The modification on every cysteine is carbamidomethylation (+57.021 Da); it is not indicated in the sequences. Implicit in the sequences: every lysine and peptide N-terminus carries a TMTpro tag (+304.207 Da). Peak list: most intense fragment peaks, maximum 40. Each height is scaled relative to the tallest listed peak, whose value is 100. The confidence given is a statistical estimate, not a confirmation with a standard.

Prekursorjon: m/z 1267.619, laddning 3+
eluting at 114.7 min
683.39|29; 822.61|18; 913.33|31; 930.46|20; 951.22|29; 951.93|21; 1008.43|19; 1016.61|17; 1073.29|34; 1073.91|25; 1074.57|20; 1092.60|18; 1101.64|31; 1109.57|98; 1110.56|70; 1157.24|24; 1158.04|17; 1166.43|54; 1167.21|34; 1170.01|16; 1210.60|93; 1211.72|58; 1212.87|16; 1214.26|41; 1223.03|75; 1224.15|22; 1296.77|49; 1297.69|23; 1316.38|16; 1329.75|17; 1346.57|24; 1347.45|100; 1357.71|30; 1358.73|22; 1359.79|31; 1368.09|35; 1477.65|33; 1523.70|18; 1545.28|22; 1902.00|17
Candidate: LTYSQETCENLQEMLGELFTPVETPEAPNR
Estimated confidence: 60%
Not ruled out: none close
Assigned peaks:
| m/z | ion |
|---|---|
| 1109.57 | y10 |
| 1210.60 | y11 |
| 1223.03 | b18^2 |
| 1110.56 | y10 isotope |
| 1211.72 | y11 isotope |
| 1166.43 | b17^2 |
| 1073.29 | b15^2 |
| 913.33 | y8 |
| 1101.64 | b16^2 |
| 1357.71 | y12 |
| 951.22 | y17^2 |
| 683.39 | y6 |
| 1346.57 | b20^2 |
| 1157.24 | b17-H2O^2 |
| 1358.73 | y12 isotope |
| 822.61 | b11^2 |
| 1092.60 | b16-H2O^2 or y10-NH3 |
| 1016.61 | b14^2 |

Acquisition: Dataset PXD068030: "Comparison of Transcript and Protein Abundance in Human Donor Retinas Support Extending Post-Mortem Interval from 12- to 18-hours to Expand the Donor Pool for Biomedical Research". Sample from Homo sapiens. Sample details: material: retina (macular punch inferior to fovea); mixed in multiplex: post-mortem interval 12 h and 18 h, 7 donors; fraction: high pH fraction 28% acetonitrile. The enzyme used for digestion was trypsin. The instrument in this experiment was Orbitrap Eclipse; ions were fragmented by CID. Fragment tolerance: 0.5 m/z.